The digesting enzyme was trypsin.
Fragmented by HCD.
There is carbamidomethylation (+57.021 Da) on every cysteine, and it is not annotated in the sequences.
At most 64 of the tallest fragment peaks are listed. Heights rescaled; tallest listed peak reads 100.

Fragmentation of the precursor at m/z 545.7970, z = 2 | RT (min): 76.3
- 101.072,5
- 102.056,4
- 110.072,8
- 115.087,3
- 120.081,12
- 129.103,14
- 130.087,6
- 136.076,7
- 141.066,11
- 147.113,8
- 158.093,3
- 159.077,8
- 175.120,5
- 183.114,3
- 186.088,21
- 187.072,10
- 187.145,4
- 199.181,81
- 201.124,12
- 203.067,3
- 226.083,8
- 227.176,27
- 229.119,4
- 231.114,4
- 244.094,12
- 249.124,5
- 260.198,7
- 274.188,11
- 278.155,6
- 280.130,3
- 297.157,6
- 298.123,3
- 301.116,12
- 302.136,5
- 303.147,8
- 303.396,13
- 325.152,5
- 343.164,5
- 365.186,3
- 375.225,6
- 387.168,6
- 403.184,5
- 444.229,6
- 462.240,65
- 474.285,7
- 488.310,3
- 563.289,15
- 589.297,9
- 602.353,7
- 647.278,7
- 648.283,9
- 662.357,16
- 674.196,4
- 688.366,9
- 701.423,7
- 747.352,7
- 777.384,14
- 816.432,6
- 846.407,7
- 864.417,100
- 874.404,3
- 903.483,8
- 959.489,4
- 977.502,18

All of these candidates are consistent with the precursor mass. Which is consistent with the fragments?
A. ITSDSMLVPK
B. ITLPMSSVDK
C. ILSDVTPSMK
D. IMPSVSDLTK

Answer: C
Compare the matched b and y ions: 2 for A, 2 for B, 10 for C and 2 for D.

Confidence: 0.99
Marked peaks: 129.103 -> y1-H2O+, 130.087 -> y1-NH3+, 147.113 -> y1+, 183.114 -> internal-LS-H2O, 199.181 -> a2+, 201.124 -> internal-LS, 203.067 -> internal-SD, 227.176 -> b2+, 278.155 -> y2+, 302.136 -> internal-SDV, 365.186 -> y3+, 403.184 -> internal-SDVT, 444.229 -> y4-H2O+, 462.240 -> y4+, 563.289 -> y5+, 662.357 -> y6+, 777.384 -> y7+, 846.407 -> y8-H2O+, 864.417 -> y8+, 959.489 -> y9-H2O+, 977.502 -> y9+